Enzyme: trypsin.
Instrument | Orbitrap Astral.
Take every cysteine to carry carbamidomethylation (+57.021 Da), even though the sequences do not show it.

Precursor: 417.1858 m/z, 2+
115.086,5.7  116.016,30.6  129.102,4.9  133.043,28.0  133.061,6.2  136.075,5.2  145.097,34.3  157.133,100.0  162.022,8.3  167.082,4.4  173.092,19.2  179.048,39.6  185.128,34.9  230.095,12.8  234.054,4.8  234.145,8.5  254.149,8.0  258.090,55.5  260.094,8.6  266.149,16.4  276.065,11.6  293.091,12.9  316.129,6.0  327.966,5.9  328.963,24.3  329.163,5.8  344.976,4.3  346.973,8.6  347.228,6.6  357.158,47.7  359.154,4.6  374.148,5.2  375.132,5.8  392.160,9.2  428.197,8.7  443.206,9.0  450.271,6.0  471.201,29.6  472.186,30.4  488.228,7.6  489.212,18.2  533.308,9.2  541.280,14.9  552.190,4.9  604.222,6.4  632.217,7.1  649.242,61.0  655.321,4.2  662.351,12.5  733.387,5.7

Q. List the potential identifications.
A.
1) ALPCVNC (prob. 0.99)

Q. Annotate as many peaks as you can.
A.
157.133,a2
649.242,y5
357.158,internal PCV
179.048,y1
185.128,b2
471.201,internal PCVN
133.043,immonium C(cam)
541.280,b5
293.091,y2
276.065,y2-NH3
392.160,y3
632.217,y5-NH3
375.132,y3-NH3
374.148,y3-H2O
552.190,y4
655.321,b6

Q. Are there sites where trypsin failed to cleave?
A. No missed cleavages.

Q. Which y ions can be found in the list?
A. y1, y2, y3, y4 and y5.